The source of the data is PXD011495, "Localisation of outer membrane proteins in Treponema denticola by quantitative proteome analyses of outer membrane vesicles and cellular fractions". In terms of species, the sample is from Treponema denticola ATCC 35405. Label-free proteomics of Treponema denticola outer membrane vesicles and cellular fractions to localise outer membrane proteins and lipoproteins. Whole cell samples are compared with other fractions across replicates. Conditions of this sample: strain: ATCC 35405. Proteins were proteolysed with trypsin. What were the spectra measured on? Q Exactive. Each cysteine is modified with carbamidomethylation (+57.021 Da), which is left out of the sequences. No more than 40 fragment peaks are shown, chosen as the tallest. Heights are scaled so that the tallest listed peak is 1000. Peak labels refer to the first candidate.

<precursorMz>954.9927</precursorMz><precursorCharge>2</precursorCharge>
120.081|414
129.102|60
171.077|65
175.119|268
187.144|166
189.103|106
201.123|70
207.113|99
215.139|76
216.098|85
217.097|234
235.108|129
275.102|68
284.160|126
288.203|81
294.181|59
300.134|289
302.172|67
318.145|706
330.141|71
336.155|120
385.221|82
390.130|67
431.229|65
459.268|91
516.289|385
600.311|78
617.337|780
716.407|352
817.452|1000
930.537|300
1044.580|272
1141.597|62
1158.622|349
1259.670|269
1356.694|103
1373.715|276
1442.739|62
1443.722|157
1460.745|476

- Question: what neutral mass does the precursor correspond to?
  Taking the proton mass 1.00728 off the m/z and then multiplying by 2 gives 1907.971 Da.

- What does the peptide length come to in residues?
  18 residues in total.

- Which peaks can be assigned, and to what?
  {"175.119": "y1", "288.203": "y2", "459.268": "y4", "516.289": "y5", "617.337": "y6", "716.407": "y7", "817.452": "y8", "930.537": "y9", "1044.580": "y10", "1158.622": "y11", "1259.670": "y12", "1373.715": "y13", "1460.745": "y14", "235.108": "b2", "336.155": "b3", "385.221": "y3-NH3", "600.311": "y6-NH3", "1141.597": "y11-NH3", "1356.694": "y13-NH3", "1442.739": "y14-H2O", "1443.722": "y14-NH3", "217.097": "b2-H2O", "318.145": "b3-H2O", "431.229": "b4-H2O", "207.113": "a2", "187.144": "TL-CO internal", "201.123": "LS internal", "215.139": "TL internal", "216.098": "NT internal", "284.160": "STL-H2O internal", "302.172": "STL internal", "330.141": "NTN internal", "120.081": "imm F"}

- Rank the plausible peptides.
  FSTLSNTNNITVTGGNLR, 99%

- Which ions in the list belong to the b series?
  b2 and b3.

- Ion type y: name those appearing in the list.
  y1, y2, y4, y5, y6, y7, y8, y9, y10, y11, y12, y13 and y14.

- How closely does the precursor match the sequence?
  The error is +0.4 ppm relative to the theoretical m/z of 954.9923.